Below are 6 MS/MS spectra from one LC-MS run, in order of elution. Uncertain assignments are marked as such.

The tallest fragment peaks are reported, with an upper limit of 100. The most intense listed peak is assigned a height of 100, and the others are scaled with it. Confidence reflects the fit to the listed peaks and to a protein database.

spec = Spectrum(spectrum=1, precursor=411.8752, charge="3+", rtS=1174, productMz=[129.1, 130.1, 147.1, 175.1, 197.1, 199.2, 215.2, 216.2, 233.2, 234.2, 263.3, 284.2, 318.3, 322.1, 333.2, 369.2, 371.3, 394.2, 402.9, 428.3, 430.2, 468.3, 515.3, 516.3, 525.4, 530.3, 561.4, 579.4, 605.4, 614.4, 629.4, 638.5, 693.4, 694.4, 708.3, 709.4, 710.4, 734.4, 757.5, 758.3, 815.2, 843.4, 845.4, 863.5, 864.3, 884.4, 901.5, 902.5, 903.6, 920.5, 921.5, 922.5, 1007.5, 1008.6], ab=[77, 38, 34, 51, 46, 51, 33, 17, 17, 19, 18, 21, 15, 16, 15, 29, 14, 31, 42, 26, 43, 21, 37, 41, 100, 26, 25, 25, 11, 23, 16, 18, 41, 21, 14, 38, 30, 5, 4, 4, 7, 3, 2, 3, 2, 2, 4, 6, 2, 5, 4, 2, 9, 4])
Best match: LISGEEHFSSK
Match probability: 98%
Calculated monoisotopic mass: 1232.6037 Da | Precursor mass error: +0.0 ppm | Matched intensity: 23% | Backbone bonds with an ion: 8 of 10 | Stretches of unproven order: F8-S9
What each peak is: y1-H2O+ (129.1), y1+ (147.1), a2+ (199.2), y2+ (234.2), b4+ (371.3), y4+ (468.3), y5+ (605.4), b6+ (629.4), y6+ (734.4), y7-H2O+ (845.4), y7+ (863.5), y8-H2O+ (902.5), y8-H2O+ iso1 (903.6), y8+ (920.5), y9+ (1007.5), y9+ iso1 (1008.6)

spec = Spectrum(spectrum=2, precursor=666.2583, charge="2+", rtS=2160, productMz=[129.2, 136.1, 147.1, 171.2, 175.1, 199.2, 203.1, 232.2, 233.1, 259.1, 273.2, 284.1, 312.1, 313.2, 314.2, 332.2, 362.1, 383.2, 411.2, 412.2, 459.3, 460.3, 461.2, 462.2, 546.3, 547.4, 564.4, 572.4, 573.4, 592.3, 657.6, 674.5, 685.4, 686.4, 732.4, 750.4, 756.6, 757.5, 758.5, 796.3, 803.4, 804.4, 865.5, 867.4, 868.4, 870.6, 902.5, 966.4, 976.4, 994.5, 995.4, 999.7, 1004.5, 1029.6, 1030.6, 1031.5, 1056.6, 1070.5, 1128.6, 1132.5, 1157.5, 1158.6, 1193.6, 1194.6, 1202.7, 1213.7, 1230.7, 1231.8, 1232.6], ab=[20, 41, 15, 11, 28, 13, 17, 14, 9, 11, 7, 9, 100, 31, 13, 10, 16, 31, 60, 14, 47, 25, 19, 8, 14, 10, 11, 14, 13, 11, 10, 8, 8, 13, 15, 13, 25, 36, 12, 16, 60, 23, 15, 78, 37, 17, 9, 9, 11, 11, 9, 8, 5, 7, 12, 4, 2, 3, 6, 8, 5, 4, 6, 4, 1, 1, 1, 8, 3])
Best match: none found

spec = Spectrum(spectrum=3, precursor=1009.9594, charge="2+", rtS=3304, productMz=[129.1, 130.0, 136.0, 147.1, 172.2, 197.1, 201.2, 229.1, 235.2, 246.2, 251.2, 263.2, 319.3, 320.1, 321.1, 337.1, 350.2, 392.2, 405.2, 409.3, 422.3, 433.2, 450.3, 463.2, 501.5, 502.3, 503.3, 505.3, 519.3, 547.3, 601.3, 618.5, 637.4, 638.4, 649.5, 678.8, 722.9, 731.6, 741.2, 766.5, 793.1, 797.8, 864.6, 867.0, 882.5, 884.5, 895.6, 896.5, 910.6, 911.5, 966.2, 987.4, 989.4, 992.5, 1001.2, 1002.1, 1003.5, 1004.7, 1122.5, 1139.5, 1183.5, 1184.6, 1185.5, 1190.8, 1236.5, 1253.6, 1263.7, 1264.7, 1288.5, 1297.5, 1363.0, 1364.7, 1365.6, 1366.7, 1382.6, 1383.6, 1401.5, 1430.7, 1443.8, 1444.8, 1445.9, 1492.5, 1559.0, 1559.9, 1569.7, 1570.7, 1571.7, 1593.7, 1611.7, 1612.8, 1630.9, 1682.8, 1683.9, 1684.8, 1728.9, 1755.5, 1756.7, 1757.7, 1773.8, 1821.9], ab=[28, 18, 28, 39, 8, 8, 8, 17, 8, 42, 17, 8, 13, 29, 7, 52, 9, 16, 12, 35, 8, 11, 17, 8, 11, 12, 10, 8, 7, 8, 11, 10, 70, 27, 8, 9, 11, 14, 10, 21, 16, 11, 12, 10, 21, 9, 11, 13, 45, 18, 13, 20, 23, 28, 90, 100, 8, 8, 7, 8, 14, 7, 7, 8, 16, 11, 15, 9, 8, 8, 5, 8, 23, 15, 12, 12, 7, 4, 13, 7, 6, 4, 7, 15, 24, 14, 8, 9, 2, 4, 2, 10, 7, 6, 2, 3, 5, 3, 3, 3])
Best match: no peptide assigned

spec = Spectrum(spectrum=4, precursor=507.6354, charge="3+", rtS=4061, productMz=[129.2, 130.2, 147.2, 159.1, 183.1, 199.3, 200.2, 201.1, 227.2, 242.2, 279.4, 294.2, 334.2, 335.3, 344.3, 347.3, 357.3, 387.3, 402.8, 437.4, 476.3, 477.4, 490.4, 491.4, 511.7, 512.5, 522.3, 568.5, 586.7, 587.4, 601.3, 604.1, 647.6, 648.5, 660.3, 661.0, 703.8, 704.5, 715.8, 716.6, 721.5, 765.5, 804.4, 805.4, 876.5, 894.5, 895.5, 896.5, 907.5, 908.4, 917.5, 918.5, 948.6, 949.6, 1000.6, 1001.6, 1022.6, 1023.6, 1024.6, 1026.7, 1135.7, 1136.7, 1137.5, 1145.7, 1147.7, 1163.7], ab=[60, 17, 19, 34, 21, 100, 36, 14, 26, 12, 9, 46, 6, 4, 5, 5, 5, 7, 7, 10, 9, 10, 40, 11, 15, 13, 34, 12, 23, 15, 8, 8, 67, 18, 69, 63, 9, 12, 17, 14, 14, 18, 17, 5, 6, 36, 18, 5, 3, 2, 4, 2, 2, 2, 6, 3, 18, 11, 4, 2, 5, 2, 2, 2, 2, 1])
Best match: none found

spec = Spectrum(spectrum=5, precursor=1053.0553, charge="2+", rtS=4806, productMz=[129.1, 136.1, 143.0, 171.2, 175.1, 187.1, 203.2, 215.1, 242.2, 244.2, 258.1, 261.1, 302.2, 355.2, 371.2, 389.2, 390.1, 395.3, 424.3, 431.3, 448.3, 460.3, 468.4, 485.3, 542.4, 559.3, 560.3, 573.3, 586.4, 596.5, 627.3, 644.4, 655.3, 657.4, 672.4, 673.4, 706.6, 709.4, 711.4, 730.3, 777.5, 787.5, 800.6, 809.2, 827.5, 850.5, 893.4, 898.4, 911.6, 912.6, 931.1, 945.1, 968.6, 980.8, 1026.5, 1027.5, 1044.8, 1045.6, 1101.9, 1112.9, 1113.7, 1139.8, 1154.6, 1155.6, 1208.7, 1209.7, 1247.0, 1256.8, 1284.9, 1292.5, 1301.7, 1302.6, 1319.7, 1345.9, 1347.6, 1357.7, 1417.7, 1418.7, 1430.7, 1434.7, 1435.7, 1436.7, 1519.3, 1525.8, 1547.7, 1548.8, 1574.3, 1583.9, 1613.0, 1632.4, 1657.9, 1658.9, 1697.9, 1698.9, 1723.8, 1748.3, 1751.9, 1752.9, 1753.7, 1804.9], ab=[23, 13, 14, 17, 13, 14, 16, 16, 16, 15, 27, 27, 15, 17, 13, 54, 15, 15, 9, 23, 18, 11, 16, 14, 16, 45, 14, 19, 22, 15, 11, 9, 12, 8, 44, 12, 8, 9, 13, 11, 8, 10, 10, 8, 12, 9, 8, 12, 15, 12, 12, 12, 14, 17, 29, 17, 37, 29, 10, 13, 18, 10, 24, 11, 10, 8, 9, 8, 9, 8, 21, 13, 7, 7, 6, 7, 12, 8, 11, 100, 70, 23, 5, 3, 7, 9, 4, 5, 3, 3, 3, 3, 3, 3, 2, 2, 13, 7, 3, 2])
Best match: no peptide assigned

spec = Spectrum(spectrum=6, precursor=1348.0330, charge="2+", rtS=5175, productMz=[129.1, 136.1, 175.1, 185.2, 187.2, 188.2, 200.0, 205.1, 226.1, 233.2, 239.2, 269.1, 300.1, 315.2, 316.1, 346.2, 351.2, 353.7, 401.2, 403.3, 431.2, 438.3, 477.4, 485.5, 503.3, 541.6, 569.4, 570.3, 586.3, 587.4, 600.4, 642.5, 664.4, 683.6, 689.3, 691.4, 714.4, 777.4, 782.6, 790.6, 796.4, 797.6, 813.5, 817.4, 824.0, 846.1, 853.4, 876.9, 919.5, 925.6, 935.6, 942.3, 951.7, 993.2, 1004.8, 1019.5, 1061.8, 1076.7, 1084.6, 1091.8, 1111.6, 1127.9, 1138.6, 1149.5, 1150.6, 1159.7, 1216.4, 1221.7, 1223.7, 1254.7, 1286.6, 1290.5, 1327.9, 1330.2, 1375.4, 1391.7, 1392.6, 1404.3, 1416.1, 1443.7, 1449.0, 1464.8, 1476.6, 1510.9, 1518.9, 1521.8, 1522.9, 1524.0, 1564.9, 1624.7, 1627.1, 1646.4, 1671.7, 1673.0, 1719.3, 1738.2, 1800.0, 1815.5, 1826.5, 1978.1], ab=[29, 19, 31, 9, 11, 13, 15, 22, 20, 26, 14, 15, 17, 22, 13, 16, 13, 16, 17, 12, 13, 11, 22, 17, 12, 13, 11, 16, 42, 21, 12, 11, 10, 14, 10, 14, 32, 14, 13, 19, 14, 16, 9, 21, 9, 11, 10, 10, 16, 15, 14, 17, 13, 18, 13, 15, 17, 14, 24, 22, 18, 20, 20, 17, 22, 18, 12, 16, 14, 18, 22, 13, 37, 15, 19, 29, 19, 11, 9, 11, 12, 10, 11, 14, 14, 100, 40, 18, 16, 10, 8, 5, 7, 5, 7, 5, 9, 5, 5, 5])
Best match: unassigned

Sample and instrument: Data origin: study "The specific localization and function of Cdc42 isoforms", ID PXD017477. The sample originates from Homo sapiens. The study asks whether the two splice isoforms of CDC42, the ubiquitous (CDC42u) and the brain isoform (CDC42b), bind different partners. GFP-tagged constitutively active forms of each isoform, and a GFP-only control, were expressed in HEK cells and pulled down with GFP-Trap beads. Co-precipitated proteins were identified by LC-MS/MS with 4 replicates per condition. Sample conditions: strain: HEK; material: cell lysate; extract: GFP-Trap immunoprecipitation, on-bead trypsin/LysC digest; time: 2 days after transfection. Proteins were digested with trypsin. MS instrument: Orbitrap Fusion | fragmentation: HCD. Fragment tolerance: 0.5 m/z.